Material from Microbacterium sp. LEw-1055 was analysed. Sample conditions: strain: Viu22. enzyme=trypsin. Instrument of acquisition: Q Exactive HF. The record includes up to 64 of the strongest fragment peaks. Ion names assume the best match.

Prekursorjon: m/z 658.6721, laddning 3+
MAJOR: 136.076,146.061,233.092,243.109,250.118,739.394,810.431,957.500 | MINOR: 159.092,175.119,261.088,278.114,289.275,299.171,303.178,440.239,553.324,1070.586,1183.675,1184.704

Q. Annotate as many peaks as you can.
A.
immonium Y: 136.08
a(2): 250.12
y(7): 957.50
y(6): 810.43
GGQ internal: 243.11
y(5): 739.39
y(8): 1070.59
y(1): 175.12
y(3): 440.24
b(2): 278.11
b(2)-17: 261.09
y(9): 1183.68
y(4): 553.32
y(2): 303.18
immonium W: 159.09
GQL internal: 299.17

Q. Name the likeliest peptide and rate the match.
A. NYDGVGGQLLFAWLHQR, near certain, 99%

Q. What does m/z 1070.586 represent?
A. Ion y(8) is the peak at m/z 1070.586: the last 8 residues (LFAWLHQR), charge 1+.

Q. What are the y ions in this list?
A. y1, y2, y3, y4, y5, y6, y7, y8 and y9.

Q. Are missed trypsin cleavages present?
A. None.

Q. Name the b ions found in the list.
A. b2.